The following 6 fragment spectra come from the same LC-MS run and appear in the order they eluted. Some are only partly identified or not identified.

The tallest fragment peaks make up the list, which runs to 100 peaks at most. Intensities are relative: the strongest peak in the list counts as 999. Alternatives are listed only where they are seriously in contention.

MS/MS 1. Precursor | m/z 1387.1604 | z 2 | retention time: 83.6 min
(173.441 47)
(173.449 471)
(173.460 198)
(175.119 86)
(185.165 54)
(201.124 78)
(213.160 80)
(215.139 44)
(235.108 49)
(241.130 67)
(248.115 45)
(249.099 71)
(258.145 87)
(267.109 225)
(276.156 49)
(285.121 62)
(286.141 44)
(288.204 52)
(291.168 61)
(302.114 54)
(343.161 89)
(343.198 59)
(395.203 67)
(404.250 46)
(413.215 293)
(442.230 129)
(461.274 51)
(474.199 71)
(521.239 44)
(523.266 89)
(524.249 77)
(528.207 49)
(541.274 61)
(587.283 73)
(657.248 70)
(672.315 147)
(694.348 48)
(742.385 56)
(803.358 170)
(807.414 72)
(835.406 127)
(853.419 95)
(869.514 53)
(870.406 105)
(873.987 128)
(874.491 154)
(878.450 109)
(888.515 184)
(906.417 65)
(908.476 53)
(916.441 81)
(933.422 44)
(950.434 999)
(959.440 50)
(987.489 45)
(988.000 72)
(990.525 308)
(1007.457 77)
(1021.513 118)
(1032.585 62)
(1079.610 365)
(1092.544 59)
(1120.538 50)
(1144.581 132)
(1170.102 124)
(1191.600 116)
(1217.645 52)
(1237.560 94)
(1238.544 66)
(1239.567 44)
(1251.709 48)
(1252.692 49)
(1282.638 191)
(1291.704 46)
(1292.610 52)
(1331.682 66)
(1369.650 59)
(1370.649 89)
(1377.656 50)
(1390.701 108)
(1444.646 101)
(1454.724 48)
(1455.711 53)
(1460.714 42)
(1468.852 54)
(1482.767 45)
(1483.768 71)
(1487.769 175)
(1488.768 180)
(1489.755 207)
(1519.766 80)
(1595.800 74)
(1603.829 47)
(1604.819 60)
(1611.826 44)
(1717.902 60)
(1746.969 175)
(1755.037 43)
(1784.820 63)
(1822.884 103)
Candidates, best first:
1) TRFTGSGGAN(+0.98)GIATYSNTVIMMQHEK selected as M+1 0.90
Formula: C117H186N34O40S2
Theoretical neutral mass: 2771.3007 Da
Share of listed intensity explained: 30%
Fragment annotation:
276.156 y2
413.215 y3
541.274 y4
672.315 y5
803.358 y6
916.441 y7
1822.884 y16
835.406 b9
950.434 b10
1007.457 b11
1120.538 b12
258.145 y2-H2O
395.203 y3-H2O
523.266 y4-H2O
524.249 y4-NH3
241.130 b2-NH3
587.283 b13-H2O++
870.406 b18-H2O++
807.414 a9
1092.544 a12
1377.656 precursor-H2O++
286.141 internal-N(+0.98)GI
343.198 internal-GIAT
528.207 internal-MMQH

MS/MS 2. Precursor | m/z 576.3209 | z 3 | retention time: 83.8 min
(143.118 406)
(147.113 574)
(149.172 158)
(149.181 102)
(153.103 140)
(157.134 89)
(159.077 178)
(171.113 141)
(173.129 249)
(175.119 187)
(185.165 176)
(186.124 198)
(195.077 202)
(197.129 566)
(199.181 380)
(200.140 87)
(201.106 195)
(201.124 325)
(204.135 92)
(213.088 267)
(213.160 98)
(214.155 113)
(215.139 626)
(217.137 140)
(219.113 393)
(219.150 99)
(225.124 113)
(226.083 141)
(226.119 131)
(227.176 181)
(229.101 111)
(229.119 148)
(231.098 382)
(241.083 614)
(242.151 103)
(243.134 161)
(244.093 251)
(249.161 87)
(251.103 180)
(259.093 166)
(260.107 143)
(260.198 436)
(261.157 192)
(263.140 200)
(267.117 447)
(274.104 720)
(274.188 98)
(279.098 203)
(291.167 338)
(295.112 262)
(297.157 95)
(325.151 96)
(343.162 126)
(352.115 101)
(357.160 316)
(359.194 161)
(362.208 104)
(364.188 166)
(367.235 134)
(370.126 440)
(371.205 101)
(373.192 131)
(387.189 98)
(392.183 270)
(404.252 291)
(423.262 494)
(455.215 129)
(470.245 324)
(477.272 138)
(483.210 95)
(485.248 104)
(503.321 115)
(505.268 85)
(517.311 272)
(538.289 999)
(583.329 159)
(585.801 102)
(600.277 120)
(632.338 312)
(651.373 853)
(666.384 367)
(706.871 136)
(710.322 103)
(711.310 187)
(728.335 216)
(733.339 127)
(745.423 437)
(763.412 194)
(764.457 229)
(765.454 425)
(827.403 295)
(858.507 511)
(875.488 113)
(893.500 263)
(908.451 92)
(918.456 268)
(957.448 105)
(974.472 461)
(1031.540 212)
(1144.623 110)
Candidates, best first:
1) IPMQLIIGKN(+0.98)EVENK 0.60
2) IPMQLIIGKNEVEN(+0.98)K 0.05
Localization is not certain.
Fragment annotation (first sequence):
147.113 y1
261.157 y2
733.339 y6
918.456 y8
1031.540 y9
1144.623 y10
470.245 b4
583.329 b5

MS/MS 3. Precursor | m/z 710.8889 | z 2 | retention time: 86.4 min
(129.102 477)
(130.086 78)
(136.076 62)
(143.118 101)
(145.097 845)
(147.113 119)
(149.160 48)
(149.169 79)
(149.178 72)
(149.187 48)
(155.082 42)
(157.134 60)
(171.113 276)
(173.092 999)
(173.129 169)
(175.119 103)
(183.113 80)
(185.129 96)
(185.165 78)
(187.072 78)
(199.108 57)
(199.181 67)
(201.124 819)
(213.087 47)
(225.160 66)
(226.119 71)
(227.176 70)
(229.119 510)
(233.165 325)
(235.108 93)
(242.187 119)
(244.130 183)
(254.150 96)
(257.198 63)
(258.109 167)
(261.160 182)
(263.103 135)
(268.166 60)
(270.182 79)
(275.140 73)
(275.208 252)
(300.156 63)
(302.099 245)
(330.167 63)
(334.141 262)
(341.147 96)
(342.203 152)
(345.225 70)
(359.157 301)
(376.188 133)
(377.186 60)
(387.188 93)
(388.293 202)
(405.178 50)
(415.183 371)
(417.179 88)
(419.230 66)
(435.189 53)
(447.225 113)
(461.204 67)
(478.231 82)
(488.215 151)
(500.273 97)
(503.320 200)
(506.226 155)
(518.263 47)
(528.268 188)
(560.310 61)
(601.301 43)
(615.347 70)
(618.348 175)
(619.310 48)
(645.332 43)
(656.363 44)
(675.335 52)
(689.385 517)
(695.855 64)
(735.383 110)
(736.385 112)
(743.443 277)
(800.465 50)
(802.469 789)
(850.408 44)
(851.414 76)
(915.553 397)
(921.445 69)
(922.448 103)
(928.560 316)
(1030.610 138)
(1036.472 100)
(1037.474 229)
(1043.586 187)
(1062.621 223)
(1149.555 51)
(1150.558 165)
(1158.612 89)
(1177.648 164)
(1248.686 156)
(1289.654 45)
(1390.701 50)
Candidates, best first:
1) TAADFIIADDLKK 0.99
Formula: C64H105N15O21
Theoretical neutral mass: 1419.7609 Da
Precursor mass error: +1.6 ppm
Share of listed intensity explained: 52%
Peptide ends: one end was not made by the enzyme
Fragment annotation:
147.113 y1
275.208 y2
388.293 y3
503.320 y4
618.348 y5
689.385 y6
802.469 y7
915.553 y8
1062.621 y9
1177.648 y10
1248.686 y11
173.092 b2
244.130 b3
359.157 b4
506.226 b5
619.310 b6
129.102 y1-H2O
130.086 y1-NH3
257.198 y2-H2O
155.082 b2-H2O
226.119 b3-H2O
341.147 b4-H2O
488.215 b5-H2O
601.301 b6-H2O
145.097 a2
478.231 a5
258.109 internal-AAD
300.156 internal-IAD
302.099 internal-ADD
334.141 internal-ADF
376.188 internal-DFI
405.178 internal-AADF
415.183 internal-IADD
447.225 internal-ADFI

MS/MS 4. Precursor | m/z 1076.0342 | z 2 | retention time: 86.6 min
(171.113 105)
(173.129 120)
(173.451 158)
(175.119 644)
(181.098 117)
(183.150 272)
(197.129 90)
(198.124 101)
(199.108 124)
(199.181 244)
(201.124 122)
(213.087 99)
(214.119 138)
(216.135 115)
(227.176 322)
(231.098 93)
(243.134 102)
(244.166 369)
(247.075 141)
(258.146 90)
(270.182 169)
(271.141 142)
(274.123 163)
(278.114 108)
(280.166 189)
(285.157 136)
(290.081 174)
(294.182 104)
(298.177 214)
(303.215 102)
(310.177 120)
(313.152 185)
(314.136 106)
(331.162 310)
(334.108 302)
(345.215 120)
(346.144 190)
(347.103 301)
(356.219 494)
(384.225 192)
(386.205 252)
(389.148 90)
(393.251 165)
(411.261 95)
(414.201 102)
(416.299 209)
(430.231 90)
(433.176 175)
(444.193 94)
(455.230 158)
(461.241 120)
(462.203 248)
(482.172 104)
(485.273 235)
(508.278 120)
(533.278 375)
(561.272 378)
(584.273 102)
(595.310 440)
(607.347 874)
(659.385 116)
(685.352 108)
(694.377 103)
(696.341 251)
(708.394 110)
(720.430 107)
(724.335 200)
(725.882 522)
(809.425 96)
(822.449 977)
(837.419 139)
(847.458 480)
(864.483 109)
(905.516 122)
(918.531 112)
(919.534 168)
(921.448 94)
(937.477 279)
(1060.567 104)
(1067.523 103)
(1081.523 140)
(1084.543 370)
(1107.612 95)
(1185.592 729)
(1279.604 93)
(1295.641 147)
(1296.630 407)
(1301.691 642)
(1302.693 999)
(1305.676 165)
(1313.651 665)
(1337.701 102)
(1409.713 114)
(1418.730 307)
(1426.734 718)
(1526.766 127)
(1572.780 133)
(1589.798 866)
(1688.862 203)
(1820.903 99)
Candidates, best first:
1) KSDMVYLQTFDYNELKR selected as M+1 0.99
Formula: C96H148N24O30S
Theoretical neutral mass: 2149.0514 Da
Share of listed intensity explained: 45%
Fragment annotation:
175.119 y1
303.215 y2
416.299 y3
659.385 y5
822.449 y6
937.477 y7
1084.543 y8
1185.592 y9
1313.651 y10
1426.734 y11
1589.798 y12
1688.862 y13
216.135 b2
331.162 b3
462.203 b4
561.272 b5
724.335 b6
837.419 b7
1067.523 y8-NH3
1295.641 y10-H2O
1296.630 y10-NH3
1409.713 y11-NH3
1572.780 y12-NH3
198.124 b2-H2O
199.108 b2-NH3
313.152 b3-H2O
314.136 b3-NH3
444.193 b4-H2O
533.278 a5
696.341 a6
809.425 a7
334.108 internal-SDM
346.144 internal-DMV
433.176 internal-SDMV
485.273 internal-NELK

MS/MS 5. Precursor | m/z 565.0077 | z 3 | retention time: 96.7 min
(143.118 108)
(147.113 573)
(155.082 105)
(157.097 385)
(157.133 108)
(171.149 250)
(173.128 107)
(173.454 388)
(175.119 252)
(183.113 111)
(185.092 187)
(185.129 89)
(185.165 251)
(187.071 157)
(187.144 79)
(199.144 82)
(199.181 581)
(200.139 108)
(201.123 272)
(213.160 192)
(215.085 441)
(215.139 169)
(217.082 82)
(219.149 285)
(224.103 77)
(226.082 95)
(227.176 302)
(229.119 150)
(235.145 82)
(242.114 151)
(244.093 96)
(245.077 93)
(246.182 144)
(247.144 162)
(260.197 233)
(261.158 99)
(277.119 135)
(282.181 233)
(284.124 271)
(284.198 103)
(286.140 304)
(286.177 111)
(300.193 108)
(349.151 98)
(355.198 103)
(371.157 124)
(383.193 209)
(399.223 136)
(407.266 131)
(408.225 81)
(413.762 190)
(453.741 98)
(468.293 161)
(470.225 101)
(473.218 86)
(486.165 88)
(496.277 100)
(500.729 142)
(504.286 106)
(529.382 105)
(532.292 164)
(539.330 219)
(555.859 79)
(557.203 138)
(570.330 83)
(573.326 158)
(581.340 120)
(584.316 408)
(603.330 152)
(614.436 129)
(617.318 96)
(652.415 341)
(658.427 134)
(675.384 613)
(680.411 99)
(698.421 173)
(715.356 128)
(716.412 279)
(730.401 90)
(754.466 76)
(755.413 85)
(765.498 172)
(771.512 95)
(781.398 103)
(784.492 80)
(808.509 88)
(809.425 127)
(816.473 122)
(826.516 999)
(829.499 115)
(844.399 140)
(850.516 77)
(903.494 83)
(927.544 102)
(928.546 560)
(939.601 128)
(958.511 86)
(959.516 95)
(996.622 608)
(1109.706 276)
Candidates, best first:
1) SPGEVIIGIPDRLVVK selected as M+1 0.99
Formula: C77H134N20O22
Theoretical neutral mass: 1690.9982 Da
Share of listed intensity explained: 31%
Fragment annotation:
147.113 y1
246.182 y2
173.128 y3++
614.436 y5
826.516 y7
413.762 y7++
939.601 y8
996.622 y9
1109.706 y10
754.466 y14++
185.092 b2
242.114 b3
371.157 b4
470.225 b5
808.509 y7-H2O
224.103 b3-H2O
157.097 a2
284.124 internal-PGE
284.198 internal-IIG
286.140 internal-GEV
383.193 internal-PGEV
399.223 internal-GEVI
496.277 internal-PGEVI
581.340 internal-PDRLV
680.411 internal-PDRLVV

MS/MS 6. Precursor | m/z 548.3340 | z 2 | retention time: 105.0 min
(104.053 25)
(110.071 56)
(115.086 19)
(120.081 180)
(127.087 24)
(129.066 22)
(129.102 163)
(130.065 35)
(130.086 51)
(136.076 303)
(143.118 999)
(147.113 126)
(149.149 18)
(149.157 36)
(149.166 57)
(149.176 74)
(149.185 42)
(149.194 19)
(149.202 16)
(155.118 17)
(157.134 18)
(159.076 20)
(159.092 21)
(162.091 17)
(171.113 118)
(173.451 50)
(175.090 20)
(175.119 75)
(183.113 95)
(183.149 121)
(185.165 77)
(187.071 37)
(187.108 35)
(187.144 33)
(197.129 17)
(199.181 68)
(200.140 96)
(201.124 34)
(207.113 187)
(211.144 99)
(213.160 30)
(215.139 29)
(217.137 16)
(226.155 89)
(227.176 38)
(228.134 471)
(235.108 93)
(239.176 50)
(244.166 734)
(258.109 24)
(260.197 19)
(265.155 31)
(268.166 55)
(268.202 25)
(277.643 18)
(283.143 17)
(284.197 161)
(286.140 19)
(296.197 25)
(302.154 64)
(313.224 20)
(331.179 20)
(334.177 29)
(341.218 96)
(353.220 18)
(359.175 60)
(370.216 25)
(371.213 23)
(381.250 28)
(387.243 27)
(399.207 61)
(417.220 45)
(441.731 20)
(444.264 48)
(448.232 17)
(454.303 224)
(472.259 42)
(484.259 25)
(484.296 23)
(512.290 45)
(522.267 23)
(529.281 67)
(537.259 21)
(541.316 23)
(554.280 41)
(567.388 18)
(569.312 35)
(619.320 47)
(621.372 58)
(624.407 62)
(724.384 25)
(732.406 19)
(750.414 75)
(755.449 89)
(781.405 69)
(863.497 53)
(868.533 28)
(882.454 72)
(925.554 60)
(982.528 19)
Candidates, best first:
1) (+57.02)-IGIMGIPIPK 0.90
Formula: C51H90N12O12S
Theoretical neutral mass: 1094.6522 Da
Precursor mass error: +1.1 ppm
Share of listed intensity explained: 58%
Fragment annotation:
147.113 y1
244.166 y2
454.303 y4
567.388 y5
284.197 y5++
624.407 y6
755.449 y7
868.533 y8
925.554 y9
171.113 b1
228.134 b2
341.218 b3
472.259 b4
529.281 b5
129.102 y1-H2O
130.086 y1-NH3
226.155 y2-H2O
143.118 a1
200.140 a2
313.224 a3
444.264 a4
183.149 internal-IP-CO
211.144 internal-IP
268.166 internal-GIP
302.154 internal-GIM
359.175 internal-GIMG
381.250 internal-GIPI
399.207 internal-MGIP
104.053 imm M

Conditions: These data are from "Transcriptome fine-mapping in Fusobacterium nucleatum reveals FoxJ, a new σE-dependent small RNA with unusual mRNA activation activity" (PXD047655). In terms of species, the sample is from Fusobacterium nucleatum subsp. nucleatum ATCC 23726. Sample details: strain: ATCC 23726; material: cells; genome: NZ_CP028109.1. Digested with trypsin. Fragmentation was carried out by HCD, with Orbitrap Fusion as the instrument.